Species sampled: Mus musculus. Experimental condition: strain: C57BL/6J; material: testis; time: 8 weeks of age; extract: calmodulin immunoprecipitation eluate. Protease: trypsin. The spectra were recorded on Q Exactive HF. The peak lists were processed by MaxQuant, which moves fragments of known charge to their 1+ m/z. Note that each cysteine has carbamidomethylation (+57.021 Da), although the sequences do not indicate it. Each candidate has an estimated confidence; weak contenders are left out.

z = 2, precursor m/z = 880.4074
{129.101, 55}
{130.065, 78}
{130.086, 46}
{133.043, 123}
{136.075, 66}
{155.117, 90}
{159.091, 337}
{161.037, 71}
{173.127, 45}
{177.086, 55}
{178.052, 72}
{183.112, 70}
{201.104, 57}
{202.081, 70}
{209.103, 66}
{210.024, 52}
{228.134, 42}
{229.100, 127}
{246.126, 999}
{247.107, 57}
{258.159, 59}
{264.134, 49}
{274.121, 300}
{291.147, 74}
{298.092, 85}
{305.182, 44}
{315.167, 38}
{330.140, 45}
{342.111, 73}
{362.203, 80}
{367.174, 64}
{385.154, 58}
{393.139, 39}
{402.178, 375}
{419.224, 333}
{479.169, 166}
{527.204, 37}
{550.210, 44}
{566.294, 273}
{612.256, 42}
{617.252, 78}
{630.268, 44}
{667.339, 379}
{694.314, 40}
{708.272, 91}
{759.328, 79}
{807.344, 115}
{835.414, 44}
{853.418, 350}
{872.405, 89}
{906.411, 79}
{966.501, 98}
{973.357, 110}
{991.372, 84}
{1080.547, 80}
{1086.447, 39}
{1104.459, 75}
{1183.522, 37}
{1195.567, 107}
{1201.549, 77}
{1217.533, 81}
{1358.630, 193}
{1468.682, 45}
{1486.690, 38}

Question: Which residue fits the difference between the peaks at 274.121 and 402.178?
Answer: The observed gap, 128.057, agrees with the residue mass of glutamine (Q), 128.059.

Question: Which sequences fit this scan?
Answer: CLQYASSPWTFGGGTK
Match confidence: 99%
Also possible: -

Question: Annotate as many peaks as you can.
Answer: 129.101 = y1-H2O | 130.086 = y1-NH3 | 133.043 = a1 | 136.075 = immonium Y | 159.091 = immonium W | 246.126 = a2 | 274.121 = b2 | 305.182 = y3 | 362.203 = y4 | 385.154 = b3-NH3 | 402.178 = b3 | 419.224 = y5 | 566.294 = y6 | 667.339 = y7 | 835.414 = y8-H2O | 853.418 = y8 | 1195.567 = y12 | 1358.630 = y13 | 1468.682 = y14-H2O | 1486.690 = y14